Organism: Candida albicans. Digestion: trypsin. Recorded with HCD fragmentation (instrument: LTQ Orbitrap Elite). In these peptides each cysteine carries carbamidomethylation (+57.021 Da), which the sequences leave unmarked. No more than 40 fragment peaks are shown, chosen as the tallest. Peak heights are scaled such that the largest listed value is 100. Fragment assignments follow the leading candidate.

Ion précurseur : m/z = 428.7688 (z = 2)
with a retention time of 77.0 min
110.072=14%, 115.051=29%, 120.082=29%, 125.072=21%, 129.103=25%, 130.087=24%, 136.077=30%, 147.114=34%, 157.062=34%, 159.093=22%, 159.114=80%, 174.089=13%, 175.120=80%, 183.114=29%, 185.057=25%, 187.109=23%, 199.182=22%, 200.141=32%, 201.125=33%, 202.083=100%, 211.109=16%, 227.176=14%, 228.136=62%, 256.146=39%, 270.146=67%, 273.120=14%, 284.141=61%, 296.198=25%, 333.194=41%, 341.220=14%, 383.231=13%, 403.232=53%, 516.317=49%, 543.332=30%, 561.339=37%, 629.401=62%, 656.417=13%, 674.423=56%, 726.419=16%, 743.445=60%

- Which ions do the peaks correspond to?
  - y1, 175.120
- y3, 403.232
- y4, 516.317
- y5, 629.401
- y6, 743.445
- b2, 228.136
- b3, 341.220
- y2-17, 273.120
- y6-17, 726.419
- b2-17, 211.109
- a2, 200.141

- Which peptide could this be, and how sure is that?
  INLLLDR (near certain, 99%)

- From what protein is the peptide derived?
  Phosphatidylinositol-3-phosphatase (SAC1, A0A1D8PEV5), residues 344 to 350.

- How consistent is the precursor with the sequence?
  Since the calculated m/z is 428.7662, the error works out to +6.1 ppm.